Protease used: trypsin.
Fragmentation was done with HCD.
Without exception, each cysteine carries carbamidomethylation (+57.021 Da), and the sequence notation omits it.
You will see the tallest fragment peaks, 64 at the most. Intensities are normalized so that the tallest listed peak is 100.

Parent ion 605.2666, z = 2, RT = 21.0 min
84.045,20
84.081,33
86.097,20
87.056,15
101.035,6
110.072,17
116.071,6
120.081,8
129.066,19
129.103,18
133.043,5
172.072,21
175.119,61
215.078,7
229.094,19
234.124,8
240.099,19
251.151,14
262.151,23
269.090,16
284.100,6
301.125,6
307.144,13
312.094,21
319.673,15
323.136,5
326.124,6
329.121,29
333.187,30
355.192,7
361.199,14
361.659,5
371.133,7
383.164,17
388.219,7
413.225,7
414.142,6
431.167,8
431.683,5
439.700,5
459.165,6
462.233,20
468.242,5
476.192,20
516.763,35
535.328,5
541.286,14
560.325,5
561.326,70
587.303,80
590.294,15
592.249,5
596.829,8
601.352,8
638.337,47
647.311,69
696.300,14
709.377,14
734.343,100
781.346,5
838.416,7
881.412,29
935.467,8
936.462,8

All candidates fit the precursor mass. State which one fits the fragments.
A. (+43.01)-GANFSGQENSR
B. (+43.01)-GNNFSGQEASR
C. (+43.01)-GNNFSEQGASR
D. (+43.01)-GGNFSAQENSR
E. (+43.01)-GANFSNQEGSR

B
Matched b and y ions per candidate: 4 for A, 12 for B, 10 for C, 3 for D and 4 for E.

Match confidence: very high, 99%
Peaks accounted for: 84.05 imm. E-H2O; 87.06 imm. N; 101.04 b1; 120.08 imm. F; 175.12 y1; 215.08 b2; 262.15 y2; 301.13 a3; 312.09 b3-NH3; 329.12 b3; 333.19 y3; 459.17 b4-NH3; 462.23 y4; 476.19 b4; 590.29 y5; 647.31 y6; 734.34 y7; 881.41 y8